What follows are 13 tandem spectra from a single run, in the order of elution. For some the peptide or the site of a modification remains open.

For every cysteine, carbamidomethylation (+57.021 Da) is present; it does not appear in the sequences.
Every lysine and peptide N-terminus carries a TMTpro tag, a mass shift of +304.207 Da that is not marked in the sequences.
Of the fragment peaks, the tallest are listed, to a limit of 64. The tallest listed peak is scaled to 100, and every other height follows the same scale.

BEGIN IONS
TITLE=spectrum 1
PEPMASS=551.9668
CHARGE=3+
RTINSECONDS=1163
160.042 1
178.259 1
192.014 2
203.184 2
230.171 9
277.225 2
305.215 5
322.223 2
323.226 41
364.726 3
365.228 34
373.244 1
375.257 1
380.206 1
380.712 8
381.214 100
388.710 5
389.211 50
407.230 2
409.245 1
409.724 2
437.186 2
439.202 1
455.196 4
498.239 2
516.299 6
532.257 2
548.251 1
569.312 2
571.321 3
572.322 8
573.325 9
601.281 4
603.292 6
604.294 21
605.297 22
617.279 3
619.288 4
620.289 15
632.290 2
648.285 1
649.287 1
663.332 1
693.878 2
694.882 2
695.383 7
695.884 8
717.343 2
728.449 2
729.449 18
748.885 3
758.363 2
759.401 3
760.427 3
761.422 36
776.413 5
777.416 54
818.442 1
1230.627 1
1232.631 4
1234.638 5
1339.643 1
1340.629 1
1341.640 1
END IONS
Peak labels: no assignments
Likeliest peptide: unknown

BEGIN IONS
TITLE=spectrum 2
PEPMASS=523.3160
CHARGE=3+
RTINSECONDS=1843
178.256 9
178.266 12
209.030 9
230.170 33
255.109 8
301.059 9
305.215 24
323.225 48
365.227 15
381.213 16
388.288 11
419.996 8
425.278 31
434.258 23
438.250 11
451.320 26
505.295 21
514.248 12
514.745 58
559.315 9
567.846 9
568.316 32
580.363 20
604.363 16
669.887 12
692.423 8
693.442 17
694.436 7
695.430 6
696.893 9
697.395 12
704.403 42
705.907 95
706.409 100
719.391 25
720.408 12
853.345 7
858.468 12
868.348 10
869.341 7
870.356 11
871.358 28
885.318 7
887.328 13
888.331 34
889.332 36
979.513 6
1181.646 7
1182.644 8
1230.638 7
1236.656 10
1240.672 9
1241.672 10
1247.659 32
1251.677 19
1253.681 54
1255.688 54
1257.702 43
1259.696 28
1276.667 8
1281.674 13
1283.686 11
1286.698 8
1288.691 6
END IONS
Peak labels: 451.320 y_1 +K, 580.363 y_2 +E, 693.442 y_3 +L, 425.278 y_4²⁺ +R, 567.846 y_7²⁺ +AVD, 434.258 b_1 +E, 505.295 b_2 +A, 604.363 b_3 +V, 719.391 b_4 +D, 438.250 b_5²⁺ +R, 559.315 b_7²⁺ +LE, 858.468 b_5-NH3, 305.215 cleaved tag
Likeliest peptide: EAVDRLEK, probability 0.95

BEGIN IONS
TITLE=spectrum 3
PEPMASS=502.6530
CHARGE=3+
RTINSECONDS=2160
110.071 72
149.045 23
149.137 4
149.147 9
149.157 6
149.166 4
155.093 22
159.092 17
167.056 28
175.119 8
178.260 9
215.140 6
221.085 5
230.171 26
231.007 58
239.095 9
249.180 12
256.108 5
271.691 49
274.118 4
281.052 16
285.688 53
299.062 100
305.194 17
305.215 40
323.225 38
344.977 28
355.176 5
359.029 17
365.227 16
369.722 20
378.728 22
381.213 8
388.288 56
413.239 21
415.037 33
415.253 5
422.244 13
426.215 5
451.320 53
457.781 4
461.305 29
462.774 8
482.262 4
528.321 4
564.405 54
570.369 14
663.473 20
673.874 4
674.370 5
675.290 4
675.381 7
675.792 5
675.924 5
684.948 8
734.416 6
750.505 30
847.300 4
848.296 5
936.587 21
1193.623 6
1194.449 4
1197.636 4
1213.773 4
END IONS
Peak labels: no assignments
Likeliest peptide: no confident match

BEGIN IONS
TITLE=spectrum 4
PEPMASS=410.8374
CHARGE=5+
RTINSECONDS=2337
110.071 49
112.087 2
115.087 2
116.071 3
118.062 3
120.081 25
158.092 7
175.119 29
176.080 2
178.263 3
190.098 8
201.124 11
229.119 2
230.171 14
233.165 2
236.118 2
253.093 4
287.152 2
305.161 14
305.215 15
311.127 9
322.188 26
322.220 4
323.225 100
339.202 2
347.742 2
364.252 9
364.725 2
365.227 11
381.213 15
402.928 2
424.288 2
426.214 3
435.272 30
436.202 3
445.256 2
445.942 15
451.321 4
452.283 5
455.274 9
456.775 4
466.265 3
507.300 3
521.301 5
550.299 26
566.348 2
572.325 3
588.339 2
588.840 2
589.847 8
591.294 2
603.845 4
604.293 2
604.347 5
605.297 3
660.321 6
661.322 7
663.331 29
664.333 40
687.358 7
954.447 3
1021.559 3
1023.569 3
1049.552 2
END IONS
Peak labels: no assignments
Likeliest peptide: unassigned

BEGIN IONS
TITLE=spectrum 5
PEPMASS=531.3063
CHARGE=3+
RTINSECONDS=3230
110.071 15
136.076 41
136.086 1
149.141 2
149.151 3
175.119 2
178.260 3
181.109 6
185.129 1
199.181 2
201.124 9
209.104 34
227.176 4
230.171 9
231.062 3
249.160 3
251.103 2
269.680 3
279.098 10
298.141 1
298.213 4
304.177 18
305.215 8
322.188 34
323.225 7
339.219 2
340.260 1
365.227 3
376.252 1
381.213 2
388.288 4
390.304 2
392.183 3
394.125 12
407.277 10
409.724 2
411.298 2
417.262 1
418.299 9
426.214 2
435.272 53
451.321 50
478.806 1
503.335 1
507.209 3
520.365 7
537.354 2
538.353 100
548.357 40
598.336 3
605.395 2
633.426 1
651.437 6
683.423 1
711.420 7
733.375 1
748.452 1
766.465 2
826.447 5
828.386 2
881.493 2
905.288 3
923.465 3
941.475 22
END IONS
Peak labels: no assignments
Likeliest peptide: no reliable match

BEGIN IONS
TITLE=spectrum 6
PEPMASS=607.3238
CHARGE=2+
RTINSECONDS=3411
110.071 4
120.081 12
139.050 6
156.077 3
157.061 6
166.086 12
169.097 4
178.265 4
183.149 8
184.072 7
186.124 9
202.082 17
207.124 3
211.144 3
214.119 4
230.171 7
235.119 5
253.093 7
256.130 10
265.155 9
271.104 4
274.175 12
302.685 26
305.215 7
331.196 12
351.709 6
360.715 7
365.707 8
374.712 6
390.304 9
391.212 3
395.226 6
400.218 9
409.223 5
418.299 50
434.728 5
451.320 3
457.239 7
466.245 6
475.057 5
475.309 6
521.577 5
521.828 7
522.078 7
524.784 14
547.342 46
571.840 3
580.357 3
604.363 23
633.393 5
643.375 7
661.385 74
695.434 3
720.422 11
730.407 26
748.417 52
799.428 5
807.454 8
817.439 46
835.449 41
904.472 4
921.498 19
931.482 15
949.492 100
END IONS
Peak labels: no assignments
Likeliest peptide: none found

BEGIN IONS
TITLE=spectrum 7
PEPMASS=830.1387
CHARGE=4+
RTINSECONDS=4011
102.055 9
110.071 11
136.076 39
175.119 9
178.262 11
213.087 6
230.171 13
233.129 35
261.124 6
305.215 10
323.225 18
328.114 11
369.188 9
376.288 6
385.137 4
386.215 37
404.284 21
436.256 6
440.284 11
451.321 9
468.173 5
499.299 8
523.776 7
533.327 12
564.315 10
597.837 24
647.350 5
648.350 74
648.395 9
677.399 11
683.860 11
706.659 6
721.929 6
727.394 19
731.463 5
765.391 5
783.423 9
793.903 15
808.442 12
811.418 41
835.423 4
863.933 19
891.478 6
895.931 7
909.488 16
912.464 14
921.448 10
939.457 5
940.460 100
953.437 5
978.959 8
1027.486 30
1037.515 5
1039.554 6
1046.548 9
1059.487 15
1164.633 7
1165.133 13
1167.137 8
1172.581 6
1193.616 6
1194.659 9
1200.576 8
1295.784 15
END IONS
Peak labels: no assignments
Likeliest peptide: none found

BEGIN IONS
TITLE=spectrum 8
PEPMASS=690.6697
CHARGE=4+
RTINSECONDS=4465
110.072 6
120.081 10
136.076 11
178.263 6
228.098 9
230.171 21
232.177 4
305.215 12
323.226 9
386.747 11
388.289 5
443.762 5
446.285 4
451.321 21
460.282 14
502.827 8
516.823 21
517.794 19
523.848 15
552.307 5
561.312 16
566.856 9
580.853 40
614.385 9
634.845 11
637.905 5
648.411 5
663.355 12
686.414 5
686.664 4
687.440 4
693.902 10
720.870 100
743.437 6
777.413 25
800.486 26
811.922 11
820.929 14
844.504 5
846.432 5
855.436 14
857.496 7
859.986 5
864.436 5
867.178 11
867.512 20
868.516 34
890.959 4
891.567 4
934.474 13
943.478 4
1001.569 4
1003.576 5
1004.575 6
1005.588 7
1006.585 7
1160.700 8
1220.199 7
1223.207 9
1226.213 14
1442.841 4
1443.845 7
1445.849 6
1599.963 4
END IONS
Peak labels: 451.321 y_1 +K, 637.905 y_10²⁺, 323.226 b_3²⁺ +RLA, 460.282 b_5²⁺ +HH, 516.823 b_6²⁺ +L, 1160.700 b_8 +GA, 580.853 b_8²⁺, 1445.849 y_12-NH3, 686.414 precursor-NH3⁴⁺, 110.072 imm H, 305.215 cleaved tag, 686.664 precursor-NH3⁴⁺ iso1
Likeliest peptide: RLAHHLGAHSTPSILGVISGK, probability 0.60; else anything else, probability 0.40

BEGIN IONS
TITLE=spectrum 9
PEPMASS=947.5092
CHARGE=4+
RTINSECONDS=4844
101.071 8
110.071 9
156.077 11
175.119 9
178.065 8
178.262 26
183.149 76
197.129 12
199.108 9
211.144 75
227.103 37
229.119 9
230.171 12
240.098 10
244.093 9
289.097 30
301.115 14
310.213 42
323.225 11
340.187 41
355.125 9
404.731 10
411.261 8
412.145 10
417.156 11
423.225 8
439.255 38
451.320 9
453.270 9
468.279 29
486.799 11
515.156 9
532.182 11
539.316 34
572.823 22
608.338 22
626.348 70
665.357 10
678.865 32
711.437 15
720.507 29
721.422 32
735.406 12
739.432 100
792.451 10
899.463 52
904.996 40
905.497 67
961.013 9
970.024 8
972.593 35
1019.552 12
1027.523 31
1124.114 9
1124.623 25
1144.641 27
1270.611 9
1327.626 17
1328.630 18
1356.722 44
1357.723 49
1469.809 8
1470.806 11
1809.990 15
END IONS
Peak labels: no assignments
Likeliest peptide: no confident match

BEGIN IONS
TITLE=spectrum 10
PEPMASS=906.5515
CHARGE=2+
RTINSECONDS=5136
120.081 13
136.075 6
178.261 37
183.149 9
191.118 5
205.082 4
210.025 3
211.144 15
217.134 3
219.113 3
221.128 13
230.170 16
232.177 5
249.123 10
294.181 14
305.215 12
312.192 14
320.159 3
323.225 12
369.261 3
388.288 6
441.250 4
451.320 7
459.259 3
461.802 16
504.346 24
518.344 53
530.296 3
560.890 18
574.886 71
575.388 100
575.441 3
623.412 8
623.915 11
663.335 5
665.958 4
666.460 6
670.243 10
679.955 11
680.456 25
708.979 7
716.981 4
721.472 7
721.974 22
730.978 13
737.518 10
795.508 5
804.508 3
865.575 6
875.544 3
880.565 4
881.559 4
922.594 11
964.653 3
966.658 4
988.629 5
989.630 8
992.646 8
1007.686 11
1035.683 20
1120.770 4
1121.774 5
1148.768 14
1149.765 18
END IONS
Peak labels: no assignments
Likeliest peptide: unidentified

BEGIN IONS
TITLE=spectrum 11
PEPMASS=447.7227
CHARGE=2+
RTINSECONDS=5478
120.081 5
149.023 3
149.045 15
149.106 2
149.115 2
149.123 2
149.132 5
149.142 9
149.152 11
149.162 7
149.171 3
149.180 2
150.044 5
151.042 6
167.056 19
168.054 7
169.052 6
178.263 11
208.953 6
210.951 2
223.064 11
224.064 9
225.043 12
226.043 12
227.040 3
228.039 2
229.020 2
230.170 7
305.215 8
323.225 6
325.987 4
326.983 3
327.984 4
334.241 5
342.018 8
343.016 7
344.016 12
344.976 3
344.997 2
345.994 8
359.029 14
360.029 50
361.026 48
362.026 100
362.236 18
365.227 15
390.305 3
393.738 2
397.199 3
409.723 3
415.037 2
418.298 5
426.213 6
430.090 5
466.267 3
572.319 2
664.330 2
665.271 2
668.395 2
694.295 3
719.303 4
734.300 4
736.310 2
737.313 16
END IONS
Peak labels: no assignments
Likeliest peptide: none found

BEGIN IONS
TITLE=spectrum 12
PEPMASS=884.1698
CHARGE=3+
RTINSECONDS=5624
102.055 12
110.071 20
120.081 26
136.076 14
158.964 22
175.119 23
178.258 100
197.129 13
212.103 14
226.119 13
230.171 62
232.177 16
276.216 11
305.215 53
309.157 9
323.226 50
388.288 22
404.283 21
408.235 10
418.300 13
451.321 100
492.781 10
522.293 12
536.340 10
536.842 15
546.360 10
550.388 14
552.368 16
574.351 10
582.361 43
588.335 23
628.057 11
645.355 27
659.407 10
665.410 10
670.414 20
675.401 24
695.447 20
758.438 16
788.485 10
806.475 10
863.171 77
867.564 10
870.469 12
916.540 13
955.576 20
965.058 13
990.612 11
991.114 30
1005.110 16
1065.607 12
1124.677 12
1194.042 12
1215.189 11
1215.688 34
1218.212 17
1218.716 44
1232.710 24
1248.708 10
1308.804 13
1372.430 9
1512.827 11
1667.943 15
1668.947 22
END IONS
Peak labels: no assignments
Likeliest peptide: unassigned

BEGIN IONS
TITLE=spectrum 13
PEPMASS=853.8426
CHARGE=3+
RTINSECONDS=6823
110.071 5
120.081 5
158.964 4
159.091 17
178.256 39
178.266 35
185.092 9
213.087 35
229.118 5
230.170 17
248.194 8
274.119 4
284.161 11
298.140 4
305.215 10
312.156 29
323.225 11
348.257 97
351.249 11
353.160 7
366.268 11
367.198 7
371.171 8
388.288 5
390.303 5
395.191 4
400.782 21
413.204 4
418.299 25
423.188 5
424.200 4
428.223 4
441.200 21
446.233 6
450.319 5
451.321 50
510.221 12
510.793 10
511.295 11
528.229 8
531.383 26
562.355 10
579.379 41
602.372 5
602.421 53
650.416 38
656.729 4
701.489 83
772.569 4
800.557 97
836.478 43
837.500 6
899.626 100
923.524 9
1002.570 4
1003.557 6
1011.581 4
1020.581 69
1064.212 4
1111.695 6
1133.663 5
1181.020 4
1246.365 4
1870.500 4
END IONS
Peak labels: no assignments
Likeliest peptide: no reliable match

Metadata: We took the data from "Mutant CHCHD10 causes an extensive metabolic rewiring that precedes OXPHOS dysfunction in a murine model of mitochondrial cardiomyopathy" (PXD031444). The biological material was derived from Mus musculus. The study asks how mutant CHCHD10 drives metabolic rewiring and the mitochondrial integrated stress response in the heart before bioenergetic failure. Heart tissue from CHCHD10 knock-in mutant mice and wild-type controls was profiled by proteomics. Experimental condition: material: heart. Protease used: trypsin. Instrument and fragmentation method: Orbitrap Fusion Lumos, HCD.